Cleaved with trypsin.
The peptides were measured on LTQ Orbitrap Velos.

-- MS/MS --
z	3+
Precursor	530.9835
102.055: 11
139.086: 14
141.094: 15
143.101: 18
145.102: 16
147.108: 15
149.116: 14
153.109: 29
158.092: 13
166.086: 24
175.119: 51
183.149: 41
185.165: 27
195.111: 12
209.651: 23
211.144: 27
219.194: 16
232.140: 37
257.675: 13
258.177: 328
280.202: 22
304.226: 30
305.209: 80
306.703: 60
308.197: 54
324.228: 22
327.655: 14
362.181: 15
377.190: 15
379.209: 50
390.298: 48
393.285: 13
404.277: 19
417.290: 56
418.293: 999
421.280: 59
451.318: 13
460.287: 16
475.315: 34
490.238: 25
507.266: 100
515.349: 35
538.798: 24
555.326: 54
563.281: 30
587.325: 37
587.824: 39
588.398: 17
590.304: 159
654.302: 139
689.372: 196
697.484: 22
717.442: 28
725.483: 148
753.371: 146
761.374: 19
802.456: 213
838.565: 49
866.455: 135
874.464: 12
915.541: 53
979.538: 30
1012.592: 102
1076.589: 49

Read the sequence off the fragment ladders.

The precursor at m/z 530.9835 with charge 3+ has a neutral mass of 1589.929 Da.

From the C-terminus, the y series, with water plus one proton (19.018) as its origin:
y1 175.119: +156.101 = R
y2 232.140: +57.021 = G
y3 379.209: +147.069 = F
y4 507.266: +128.057 = Q
y5 654.302: +147.036 = M(+15.99)
y6 753.371: +99.069 = V
y7 866.455: +113.084 = L/I
y8 979.538: +113.083 = L/I
y9 1076.589: +97.051 = P
MH+ minus the last y ion: 514.35 = possibly L/I + P, after taking off the terminal +304.21 (order not shown)

The b series is read from the N-terminus and starts from a proton (1.007):
b1 418.293: +417.286 = L/I with the terminal +304.21
b2 515.349: +97.056 = P
b4 725.483: +210.134 = possibly L/I + P (order not shown)
b5 838.565: +113.082 = L/I

Spectrum assigned to [iTRAQ8plex]-LPPILVM[Oxidation]QFGR (calc. 1589.927 Da). Caveat: nothing in these steps tells L from I.

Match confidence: very strong
Annotation:
| m/z | ion |
|---|---|
| 158.092 | y1-NH3 |
| 175.119 | y1 |
| 183.149 | int. PI-CO |
| 195.111 | int. PP |
| 211.144 | int. PI |
| 232.140 | y2 |
| 308.197 | int. PPI |
| 324.228 | int. PIL |
| 327.655 | y5 2+ |
| 362.181 | y3-NH3 |
| 377.190 | y6 2+ |
| 379.209 | y3 |
| 390.298 | a1 |
| 418.293 | b1 |
| 421.280 | int. PPIL |
| 490.238 | y4-NH3 |
| 507.266 | y4 |
| 515.349 | b2 |
| 538.798 | y9 2+ |
| 555.326 | y10-CH4SO 2+ |
| 587.325 | y10 2+ |
| 587.824 | y10 2+ iso1 |
| 590.304 | y5-CH4SO |
| 654.302 | y5 |
| 689.372 | y6-CH4SO |
| 725.483 | b4 |
| 753.371 | y6 |
| 802.456 | y7-CH4SO |
| 838.565 | b5 |
| 866.455 | y7 |
| 915.541 | y8-CH4SO |
| 979.538 | y8 |
| 1012.592 | y9-CH4SO |
| 1076.589 | y9 |